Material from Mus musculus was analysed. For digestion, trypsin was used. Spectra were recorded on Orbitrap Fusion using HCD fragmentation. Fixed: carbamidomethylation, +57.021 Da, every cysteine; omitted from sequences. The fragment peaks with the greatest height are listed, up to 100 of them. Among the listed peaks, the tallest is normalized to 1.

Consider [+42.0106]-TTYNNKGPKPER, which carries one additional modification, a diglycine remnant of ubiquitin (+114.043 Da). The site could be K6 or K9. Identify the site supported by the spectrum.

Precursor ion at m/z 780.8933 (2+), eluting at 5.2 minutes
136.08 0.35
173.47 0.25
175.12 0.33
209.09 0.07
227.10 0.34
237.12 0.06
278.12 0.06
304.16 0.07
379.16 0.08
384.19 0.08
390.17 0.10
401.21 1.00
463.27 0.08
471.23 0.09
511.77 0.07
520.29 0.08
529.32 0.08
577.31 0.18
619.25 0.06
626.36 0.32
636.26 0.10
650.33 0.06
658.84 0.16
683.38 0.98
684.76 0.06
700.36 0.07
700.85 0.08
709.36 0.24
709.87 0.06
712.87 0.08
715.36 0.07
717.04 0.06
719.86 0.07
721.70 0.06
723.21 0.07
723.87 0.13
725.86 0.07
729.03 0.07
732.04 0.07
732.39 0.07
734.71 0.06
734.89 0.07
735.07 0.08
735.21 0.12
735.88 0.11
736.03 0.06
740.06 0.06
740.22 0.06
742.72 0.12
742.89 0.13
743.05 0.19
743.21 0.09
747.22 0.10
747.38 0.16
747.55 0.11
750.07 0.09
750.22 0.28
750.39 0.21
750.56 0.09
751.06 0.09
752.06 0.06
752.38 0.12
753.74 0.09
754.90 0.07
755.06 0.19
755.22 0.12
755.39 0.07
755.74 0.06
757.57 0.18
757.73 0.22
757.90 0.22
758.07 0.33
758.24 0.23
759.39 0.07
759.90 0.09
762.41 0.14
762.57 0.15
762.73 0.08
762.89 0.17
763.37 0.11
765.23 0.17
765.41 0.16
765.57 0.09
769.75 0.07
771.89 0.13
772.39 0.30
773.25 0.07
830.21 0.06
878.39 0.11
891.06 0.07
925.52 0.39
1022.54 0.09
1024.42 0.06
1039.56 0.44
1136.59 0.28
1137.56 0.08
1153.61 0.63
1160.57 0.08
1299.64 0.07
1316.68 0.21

Result: site K6, [+42.0106]-TTYNNK[+114.0429]GPKPER. Evidence: y5 at 626.36, y6 at 683.38 and b6 at 878.39. Fits K6. Does not fit K9.

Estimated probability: 0.99
Peak labels: 136.08 -> Y immonium; 175.12 -> y1; 227.10 -> b2-H2O; 278.12 -> internal YN; 304.16 -> y2; 379.16 -> internal TYN; 384.19 -> y3-NH3; 390.17 -> b3-H2O; 401.21 -> y3; 463.27 -> y7^2; 471.23 -> internal NNK[+114.0429]; 511.77 -> y8-NH3^2; 520.29 -> y8^2; 529.32 -> y4; 577.31 -> y9^2; 626.36 -> y5; 636.26 -> b5; 650.33 -> y10-NH3^2; 658.84 -> y10^2; 683.38 -> y6; 700.36 -> y11-H2O^2; 700.85 -> y11-NH3^2; 709.36 -> y11^2; 771.89 -> precursor-H2O^2; 772.39 -> precursor-NH3^2; 878.39 -> b6; 925.52 -> y7; 1022.54 -> y8-NH3; 1039.56 -> y8; 1136.59 -> y9-NH3; 1153.61 -> y9; 1160.57 -> b9; 1299.64 -> y10-NH3; 1316.68 -> y10